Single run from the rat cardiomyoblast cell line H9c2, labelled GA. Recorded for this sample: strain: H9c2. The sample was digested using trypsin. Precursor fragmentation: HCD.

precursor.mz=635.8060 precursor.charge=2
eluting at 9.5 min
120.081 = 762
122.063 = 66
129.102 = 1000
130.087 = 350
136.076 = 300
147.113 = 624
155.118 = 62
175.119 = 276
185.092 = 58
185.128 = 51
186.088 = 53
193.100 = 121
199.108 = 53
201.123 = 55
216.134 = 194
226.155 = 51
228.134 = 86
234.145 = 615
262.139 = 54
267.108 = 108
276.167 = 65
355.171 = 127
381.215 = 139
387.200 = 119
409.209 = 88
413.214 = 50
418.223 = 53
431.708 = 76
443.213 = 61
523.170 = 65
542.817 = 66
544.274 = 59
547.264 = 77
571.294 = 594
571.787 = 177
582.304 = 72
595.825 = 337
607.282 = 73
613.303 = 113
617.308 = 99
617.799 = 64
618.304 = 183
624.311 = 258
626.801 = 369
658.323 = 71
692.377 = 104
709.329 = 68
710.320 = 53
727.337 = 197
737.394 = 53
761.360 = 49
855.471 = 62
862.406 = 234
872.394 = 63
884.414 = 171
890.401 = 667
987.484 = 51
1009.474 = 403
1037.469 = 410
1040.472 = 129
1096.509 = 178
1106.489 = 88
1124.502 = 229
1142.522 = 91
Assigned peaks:
y1: 147.11
y2: 234.15
y3: 381.22
y4: 544.27
y6: 658.32
y8: 884.41
y10++: 571.29
b3: 387.20
b7: 727.34
b8: 890.40
b9: 1037.47
b10: 1124.50
y1-H2O: 129.10
y1-NH3: 130.09
y2-H2O: 216.13
b7-H2O: 709.33
b7-NH3: 710.32
b7-H2O++: 355.17
b8-H2O: 872.39
b10-H2O: 1106.49
a8: 862.41
a9: 1009.47
a10: 1096.51
parent-H2O++: 626.80
imm(F): 120.08
imm(Y): 136.08
Call: ETRPEGGYFSK
How sure: almost certain, 99%
Modifications: none
Molecular formula: C56H83N15O19
Monoisotopic mass: 1269.5990 Da
Intensity explained: 69%
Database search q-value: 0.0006
Precursor neutral mass: 1269.597 Da
Order not fixed by the main ion series: T2-R3, P4-E5